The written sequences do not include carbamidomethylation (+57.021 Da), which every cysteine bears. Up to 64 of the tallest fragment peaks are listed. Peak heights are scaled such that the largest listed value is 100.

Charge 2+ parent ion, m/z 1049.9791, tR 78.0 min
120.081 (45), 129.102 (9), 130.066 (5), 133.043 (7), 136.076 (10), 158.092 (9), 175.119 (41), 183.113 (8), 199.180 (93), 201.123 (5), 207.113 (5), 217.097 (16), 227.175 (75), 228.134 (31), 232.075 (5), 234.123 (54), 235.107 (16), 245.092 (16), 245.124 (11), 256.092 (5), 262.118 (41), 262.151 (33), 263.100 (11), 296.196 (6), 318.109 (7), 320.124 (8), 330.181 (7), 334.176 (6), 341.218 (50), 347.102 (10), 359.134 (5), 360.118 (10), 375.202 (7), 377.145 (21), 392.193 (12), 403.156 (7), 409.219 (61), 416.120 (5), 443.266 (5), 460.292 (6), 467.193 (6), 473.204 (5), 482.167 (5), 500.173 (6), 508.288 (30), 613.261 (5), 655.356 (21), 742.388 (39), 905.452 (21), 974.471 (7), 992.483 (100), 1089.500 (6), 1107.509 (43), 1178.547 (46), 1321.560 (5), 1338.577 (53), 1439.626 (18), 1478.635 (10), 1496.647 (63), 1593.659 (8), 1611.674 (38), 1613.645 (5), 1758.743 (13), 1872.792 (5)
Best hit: LLNFDGTCADSYSFVFSR, confident, 99%
Calculated mass: 2097.9466 Da
Precursor mass error: -1.4 ppm
Backbone bonds with an ion: 16 of 17
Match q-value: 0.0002
Order not fixed by the main ion series: none
Fragment matches:
120.081	immonium F
133.043	immonium C(cam)
136.076	immonium Y
158.092	y1-NH3
175.119	y1
199.180	a2
207.113	int. SF-CO
217.097	int. SF-H2O
227.175	b2
228.134	int. LN
232.075	int. CA
234.123	int. NF-CO
235.107	int. SF
245.124	y2-NH3
262.118	int. NF
262.151	y2
263.100	int. FD
320.124	int. FDG
334.176	int. SFV
341.218	b3
347.102	int. CAD
375.202	int. LNF
377.145	int. NFD
392.193	y3-NH3
409.219	y3
508.288	y4
655.356	y5
742.388	y6
905.452	y7
974.471	y8-H2O
992.483	y8
1089.500	y9-H2O
1107.509	y9
1178.547	y10
1321.560	y11-NH3
1338.577	y11
1439.626	y12
1478.635	y13-H2O
1496.647	y13
1593.659	y14-H2O
1611.674	y14
1758.743	y15
1872.792	y16

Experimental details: The protein sample was treated with trypsin for digestion. Run on Q Exactive.